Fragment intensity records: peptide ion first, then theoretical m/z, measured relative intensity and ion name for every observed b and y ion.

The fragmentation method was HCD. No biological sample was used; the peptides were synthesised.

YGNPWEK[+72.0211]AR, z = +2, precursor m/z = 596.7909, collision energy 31
175.119:70% = y1
221.092:31% = b2
246.156:12% = y2
288.161:4% = y4 2+
335.135:23% = b3
429.727:100% = y6 2+
446.272:12% = y3
486.749:9% = y7 2+
575.315:40% = y4
618.267:1% = b5
761.394:37% = y5
858.447:97% = y6
972.490:8% = y7
1018.463:3% = b8
1029.511:10% = y8

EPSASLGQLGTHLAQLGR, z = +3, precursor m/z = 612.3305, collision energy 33
175.119:27% = y1
227.103:2% = b2
232.140:13% = y2
314.135:5% = b3
345.224:13% = y3
397.735:17% = y7 2+
448.259:4% = y8 2+
473.283:17% = y4
476.770:19% = y9 2+
533.312:36% = y10 2+
544.320:49% = y5
597.341:4% = y11 2+
625.852:100% = y12 2+
657.404:42% = y6
682.394:39% = y13 2+
725.910:55% = y14 2+
761.428:11% = y15 2+
794.463:40% = y7
804.944:20% = y16 2+
895.511:18% = y8
952.532:88% = y9
1065.616:36% = y10
1193.675:5% = y11
1250.696:16% = y12

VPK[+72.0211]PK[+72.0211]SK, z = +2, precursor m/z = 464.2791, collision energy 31
147.113:8% = y1
197.128:6% = b2
234.145:3% = y2
366.219:9% = y5 2+
391.226:1% = b6 2+
397.245:7% = b3
414.745:100% = y6 2+
434.261:3% = y3
531.314:31% = y4
694.413:1% = b5
731.430:10% = y5
781.445:3% = b6
828.483:8% = y6